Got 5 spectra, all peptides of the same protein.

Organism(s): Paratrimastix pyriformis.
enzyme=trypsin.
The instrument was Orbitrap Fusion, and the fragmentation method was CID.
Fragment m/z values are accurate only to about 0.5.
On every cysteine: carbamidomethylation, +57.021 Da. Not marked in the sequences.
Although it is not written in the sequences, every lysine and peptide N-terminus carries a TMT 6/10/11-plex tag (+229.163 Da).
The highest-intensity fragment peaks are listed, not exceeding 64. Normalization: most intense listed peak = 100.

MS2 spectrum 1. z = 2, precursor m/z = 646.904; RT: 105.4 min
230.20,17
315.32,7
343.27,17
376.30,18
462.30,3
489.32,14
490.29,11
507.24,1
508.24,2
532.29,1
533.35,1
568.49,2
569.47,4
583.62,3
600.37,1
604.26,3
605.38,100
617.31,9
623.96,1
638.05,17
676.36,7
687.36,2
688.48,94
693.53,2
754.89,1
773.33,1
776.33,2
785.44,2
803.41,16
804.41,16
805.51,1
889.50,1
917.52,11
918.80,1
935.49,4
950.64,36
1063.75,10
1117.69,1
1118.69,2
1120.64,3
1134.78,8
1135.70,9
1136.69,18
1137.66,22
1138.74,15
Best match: LFDAQLK
Chance of being right: 99%
Marked peaks: 376.30 [y1], 489.32 [y2], 617.31 [y3], 688.48 [y4], 803.41 [y5], 950.64 [y6], 343.27 [b1], 490.29 [b2], 605.38 [b3], 676.36 [b4], 917.52 [b6], 785.44 [y5-H2O], 315.32 [a1], 462.30 [a2], 638.05 [p-H2O++]

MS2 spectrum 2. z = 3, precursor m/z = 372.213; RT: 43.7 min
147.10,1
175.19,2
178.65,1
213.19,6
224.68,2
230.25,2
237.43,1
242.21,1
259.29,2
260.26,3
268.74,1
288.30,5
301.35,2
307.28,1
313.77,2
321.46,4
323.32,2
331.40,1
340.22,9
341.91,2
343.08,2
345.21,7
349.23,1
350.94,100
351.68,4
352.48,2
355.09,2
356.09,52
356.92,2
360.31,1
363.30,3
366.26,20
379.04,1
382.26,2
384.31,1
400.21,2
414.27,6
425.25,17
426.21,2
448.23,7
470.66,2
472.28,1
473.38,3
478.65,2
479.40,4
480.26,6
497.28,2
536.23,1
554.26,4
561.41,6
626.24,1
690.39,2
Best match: AM(ox)LEHIR
Chance of being right: 99%
Marked peaks: 175.19 [y1], 288.30 [y2], 425.25 [y3], 213.19 [y3++], 554.26 [y4], 448.23 [b2], 561.41 [b3], 414.27 [b5++], 366.26 [p-H2O+++], 426.21 [y3 iso1]

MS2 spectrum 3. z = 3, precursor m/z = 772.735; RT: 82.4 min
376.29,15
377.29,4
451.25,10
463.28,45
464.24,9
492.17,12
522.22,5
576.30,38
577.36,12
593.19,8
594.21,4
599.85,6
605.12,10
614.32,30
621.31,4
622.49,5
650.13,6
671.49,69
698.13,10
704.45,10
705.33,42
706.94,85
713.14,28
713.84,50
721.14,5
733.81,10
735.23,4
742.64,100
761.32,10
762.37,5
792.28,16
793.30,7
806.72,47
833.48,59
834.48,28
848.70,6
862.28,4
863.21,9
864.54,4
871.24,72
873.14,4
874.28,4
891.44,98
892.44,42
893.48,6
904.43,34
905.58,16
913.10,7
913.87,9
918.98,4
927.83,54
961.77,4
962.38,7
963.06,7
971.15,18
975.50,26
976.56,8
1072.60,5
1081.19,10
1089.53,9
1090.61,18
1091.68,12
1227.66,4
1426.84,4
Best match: FDENGVPTHDAAGAELSK
Chance of being right: 99%
Marked peaks: 376.29 [y1], 463.28 [y2], 576.30 [y3], 705.33 [y4], 833.48 [y6], 904.43 [y7], 975.50 [y8], 1090.61 [y9], 1227.66 [y10], 614.32 [y10++], 713.84 [y12++], 913.10 [y16++], 492.17 [b2], 621.31 [b3], 735.23 [b4], 792.28 [b5], 891.44 [b6], 1089.53 [b8], 671.49 [b10++], 706.94 [b11++], 742.64 [b12++], 806.72 [b14++], 871.24 [b15++], 927.83 [b16++], 971.15 [b17++], 704.45 [y12-H2O++], 593.19 [a3], 733.81 [b12-NH3++ or b12-H2O++], 577.36 [y3 iso1], 793.30 [b5 iso1], 834.48 [y6 iso1], 892.44 [b6 iso1], 905.58 [y7 iso1], 976.56 [y8 iso1], 1091.68 [y9 iso1]

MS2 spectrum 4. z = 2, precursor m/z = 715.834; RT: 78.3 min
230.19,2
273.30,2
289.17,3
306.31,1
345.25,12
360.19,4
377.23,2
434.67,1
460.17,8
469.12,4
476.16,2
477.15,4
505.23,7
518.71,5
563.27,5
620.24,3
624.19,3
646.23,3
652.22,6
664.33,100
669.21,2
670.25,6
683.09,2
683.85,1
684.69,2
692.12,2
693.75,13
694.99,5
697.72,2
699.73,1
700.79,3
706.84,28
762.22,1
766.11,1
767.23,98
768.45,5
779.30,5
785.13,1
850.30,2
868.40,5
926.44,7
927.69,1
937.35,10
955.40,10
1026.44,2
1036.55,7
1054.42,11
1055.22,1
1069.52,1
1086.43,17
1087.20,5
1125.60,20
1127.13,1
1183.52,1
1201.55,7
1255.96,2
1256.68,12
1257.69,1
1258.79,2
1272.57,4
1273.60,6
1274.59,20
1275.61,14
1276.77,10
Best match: DCFDTSVAMR
Chance of being right: 99%
Marked peaks: 377.23 [y3], 563.27 [y5], 664.33 [y6], 779.30 [y7], 926.44 [y8], 1086.43 [y9], 345.25 [b1], 505.23 [b2], 652.22 [b3], 767.23 [b4], 868.40 [b5], 955.40 [b6], 1054.42 [b7], 1125.60 [b8], 1256.68 [b9], 289.17 [y2-NH3], 360.19 [y3-NH3], 646.23 [y6-H2O], 850.30 [b5-H2O], 937.35 [b6-H2O], 1036.55 [b7-H2O], 477.15 [a2], 624.19 [a3], 706.84 [p-H2O++], 1257.69 [b9 iso1]

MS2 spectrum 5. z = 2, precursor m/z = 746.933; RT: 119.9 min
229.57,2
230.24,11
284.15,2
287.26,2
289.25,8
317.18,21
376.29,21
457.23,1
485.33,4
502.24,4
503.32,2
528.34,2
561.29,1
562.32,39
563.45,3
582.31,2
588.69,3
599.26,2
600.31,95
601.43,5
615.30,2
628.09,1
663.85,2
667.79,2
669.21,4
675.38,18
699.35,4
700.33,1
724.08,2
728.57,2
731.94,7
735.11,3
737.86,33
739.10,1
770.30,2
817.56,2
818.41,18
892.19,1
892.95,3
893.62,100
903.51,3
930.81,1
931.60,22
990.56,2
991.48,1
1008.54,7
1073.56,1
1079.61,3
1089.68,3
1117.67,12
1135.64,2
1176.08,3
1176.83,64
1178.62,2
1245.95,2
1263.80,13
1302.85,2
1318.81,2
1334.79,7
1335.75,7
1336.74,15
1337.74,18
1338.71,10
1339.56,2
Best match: SPADFALWK
Chance of being right: 99%
Marked peaks: 376.29 [y1], 562.32 [y2], 675.38 [y3], 893.62 [y5], 1008.54 [y6], 1079.61 [y7], 1176.83 [y8], 317.18 [b1], 485.33 [b3], 600.31 [b4], 818.41 [b6], 931.60 [b7], 1117.67 [b8], 990.56 [y6-H2O], 582.31 [b4-H2O], 289.25 [a1], 903.51 [a7], 1089.68 [a8], 737.86 [p-H2O++], 563.45 [y2 iso1], 601.43 [b4 iso1]

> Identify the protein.
cysteine--tRNA ligase (PAPYR_3991, A0ABQ8UL42).

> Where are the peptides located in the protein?
SPADFALWK (204-212), DCFDTSVAMR (438-447), AMLEHIR (448-454), FDENGVPTHDAAGAELSK (617-634), LFDAQLK (643-649).

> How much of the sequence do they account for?
Coverage by residue: 51 of 671 (8%).